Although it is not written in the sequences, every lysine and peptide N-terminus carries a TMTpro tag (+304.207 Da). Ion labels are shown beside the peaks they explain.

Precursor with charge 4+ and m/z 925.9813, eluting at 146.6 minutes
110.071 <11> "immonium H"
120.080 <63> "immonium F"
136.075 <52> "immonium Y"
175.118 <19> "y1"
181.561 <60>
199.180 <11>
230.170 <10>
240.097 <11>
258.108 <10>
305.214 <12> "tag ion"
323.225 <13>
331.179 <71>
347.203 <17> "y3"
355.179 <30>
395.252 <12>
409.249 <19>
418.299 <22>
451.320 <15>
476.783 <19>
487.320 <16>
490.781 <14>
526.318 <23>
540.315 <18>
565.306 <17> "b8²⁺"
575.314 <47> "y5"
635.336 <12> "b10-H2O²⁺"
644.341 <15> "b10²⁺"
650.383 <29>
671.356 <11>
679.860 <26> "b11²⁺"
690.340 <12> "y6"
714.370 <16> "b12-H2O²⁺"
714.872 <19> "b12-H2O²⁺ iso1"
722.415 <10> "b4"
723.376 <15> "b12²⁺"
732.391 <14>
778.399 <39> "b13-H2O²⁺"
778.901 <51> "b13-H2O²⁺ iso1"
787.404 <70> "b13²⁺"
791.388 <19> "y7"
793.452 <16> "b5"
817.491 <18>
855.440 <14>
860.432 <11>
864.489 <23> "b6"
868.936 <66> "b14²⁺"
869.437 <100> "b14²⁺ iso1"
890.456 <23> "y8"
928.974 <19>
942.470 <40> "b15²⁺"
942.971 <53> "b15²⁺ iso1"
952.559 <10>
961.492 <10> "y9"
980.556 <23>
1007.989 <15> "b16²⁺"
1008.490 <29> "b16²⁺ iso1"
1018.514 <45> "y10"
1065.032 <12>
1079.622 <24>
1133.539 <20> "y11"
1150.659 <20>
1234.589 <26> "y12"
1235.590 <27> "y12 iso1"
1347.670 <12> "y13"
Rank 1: FAAQAAHQGTASQYFMLLLLTDGAVTDVEATR
P(correct): 99%
Chemical formula: C158[13C]7H259N41[15N]2O51S
Intensity explained: 64%
Bonds covered: 22 of 31
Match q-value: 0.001
From protein: Copine-1 (CPNE1, Q99829)
Location: 401-432
Stretches of unproven order: F1-Q4, H7-Q8, G9-T10, V28-E29, A30-T31

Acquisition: The sample comes from Homo sapiens. The sample: strain: HEK293T; material: cell lysate; extract: DBIA-labelled cysteine peptides, streptavidin enrichment. Protein digestion was performed with trypsin. The mass spectrometer used was Orbitrap Eclipse, with HCD as the fragmentation method.